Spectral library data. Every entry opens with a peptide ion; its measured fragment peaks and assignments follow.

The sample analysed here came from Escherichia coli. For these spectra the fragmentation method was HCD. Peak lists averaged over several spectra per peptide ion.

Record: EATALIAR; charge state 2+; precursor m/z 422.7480
[102.06,15.41] "a1"
[110.07,28.56]
[120.08,36.99]
[129.10,54.05]
[130.09,20.01]
[145.10,17.80]
[147.11,33.64]
[155.08,32.10]
[157.13,15.64]
[158.09,14.75] "y1-NH3"
[166.09,13.95]
[173.13,17.60]
[175.12,78.91] "y1"
[183.08,24.65] "b2-H2O"
[185.17,54.25]
[201.09,16.20] "b2"
[205.10,11.44]
[213.16,17.13]
[215.64,12.07]
[216.32,14.07]
[218.15,20.39]
[229.13,15.72] "y2-NH3"
[246.16,45.14] "y2"
[266.11,17.29]
[275.17,10.77]
[284.12,33.35] "b3-H2O"
[309.16,31.37]
[337.15,23.62]
[355.16,21.26] "b4-H2O"
[359.24,80.52] "y3"
[384.17,20.35]
[393.18,84.81]
[393.67,27.81]
[414.19,20.36]
[472.32,100.00] "y4"
[503.29,25.24]
[543.36,58.64] "y5"
[632.34,72.85]
[644.41,53.12] "y6"
[745.42,21.64]
Match confidence: confident